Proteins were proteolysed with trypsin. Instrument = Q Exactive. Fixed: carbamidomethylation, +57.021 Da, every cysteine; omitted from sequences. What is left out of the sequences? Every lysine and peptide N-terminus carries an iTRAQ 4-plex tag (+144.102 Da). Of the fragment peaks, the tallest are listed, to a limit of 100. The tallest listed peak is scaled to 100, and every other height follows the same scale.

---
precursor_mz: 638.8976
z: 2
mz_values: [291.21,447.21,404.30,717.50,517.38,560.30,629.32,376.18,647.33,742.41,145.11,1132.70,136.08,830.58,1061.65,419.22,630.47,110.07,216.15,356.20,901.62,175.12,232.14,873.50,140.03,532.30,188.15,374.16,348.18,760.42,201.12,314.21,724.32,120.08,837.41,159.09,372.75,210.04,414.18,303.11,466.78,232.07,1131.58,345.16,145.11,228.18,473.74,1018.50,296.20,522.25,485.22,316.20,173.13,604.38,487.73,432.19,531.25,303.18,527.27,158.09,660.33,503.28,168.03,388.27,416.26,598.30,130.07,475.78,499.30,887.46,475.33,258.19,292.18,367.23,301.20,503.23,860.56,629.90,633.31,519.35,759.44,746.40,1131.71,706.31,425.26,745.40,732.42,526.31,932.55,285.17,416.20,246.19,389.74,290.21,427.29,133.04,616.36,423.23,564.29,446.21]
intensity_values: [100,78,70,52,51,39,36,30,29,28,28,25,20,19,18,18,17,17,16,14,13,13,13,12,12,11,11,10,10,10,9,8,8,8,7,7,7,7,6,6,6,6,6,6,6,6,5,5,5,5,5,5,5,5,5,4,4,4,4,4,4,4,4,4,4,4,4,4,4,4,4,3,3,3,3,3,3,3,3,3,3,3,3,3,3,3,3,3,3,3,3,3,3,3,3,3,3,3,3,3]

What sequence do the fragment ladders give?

The precursor ion (m/z 638.8976, charge 2+) has a neutral mass of 1275.781 Da.

y fragments, read from the C-terminus, starting with one water and one proton (19.018):
y1 291.21: +272.19 = K(+144.10)
y2 404.30: +113.09 = L/I
y3 517.38: +113.08 = L/I
y4 630.47: +113.09 = L/I
y5 717.50: +87.03 = S
y6 830.58: +113.08 = L/I
y7 901.62: +71.04 = A
y8 1061.65: +160.03 = C(+57.02)
Step from the last y ion to MH+: 215.14 = A with the terminal +144.10

With a proton (1.007) as the starting point, the b ladder from the N-terminus reads:
b1 216.15: +215.14 = A with the terminal +144.10
b2 376.18: +160.03 = C(+57.02)
b3 447.21: +71.03 = A
b4 560.30: +113.09 = L/I
b5 647.33: +87.03 = S
b6 760.42: +113.09 = L/I
b7 873.50: +113.08 = L/I
End of the b ladder to MH+ - H2O: 385.28 = a gap, perhaps K(+144.10) + L/I

Matched peptide: ACAISILLK. Calculated mass: 1275.783 Da. The masses do not tell L from I, so that choice is not read from the ladders.

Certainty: confident, 99%
Ions assigned: immonium C(cam) (133.04), cleaved tag (145.11), int. IS-CO (173.13), a1+ (188.15), int. IS (201.12), b1+ (216.15), int. CA (232.07), y1+ (291.21), int. ISI-H2O (296.20), int. ISI (314.21), int. CAI (345.16), a2+ (348.18), b2+ (376.18), y2+ (404.30), a3+ (419.22), int. ISIL (427.29), int. CAIS (432.19), b3+ (447.21), y3+ (517.38), a4+ (532.30), b4+ (560.30), b5-H2O+ (629.32), p-H2O++ (629.90), y4+ (630.47), b5+ (647.33), y5+ (717.50), a6+ (732.42), b6-H2O+ (742.41), b6+ (760.42), y6+ (830.58), b7+ (873.50), y7+ (901.62), y8+ (1061.65)